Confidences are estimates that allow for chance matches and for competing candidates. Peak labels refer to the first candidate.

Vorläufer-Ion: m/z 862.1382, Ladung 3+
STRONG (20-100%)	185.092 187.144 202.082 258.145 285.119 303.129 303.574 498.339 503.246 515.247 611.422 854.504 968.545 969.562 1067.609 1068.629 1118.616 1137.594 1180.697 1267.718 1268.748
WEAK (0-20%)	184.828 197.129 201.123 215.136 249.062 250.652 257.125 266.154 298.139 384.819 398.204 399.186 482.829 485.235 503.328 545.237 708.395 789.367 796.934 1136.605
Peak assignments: y(4) = 498.339 | y(5) = 611.422 | y(7) = 854.504 | y(8) = 968.545 | y(9) = 1067.609 | y(10) = 1180.697 | y(11) = 1267.718 | b(2) = 202.082 | b(3) = 303.129 | b(5) = 503.246 | b(3)-18 = 285.119 | b(4)-18 = 398.204 | b(4)-17 = 399.186 | b(5)-18 = 485.235 | int SP = 185.092 | int TL-28 = 187.144 | int TL-18 = 197.129 | int LS = 201.123 | int TL = 215.136
Peptide candidates:
  SNTLSPDISAFAISLVNNELPLLR 90%
Modified residues: none; Precursor mass error: +0.8 ppm; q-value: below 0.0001; Protein match: E3 ubiquitin-protein ligase RNF213 (LOC509283, A0A3Q1LV49); Protein's organism: Bos taurus; Stretches of unproven order: S1-N2, L4-S5, P6-I13, N18-E19, P21-R24

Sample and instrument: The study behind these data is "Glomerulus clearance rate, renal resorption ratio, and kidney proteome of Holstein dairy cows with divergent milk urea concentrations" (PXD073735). The sample under study is from Bos taurus. Sample details: strain: German Holstein; material: kidney cortex and medulla; medium: total mixed ration, 15% crude protein. Protease: trypsin. For these measurements the instrument was Q Exactive HF.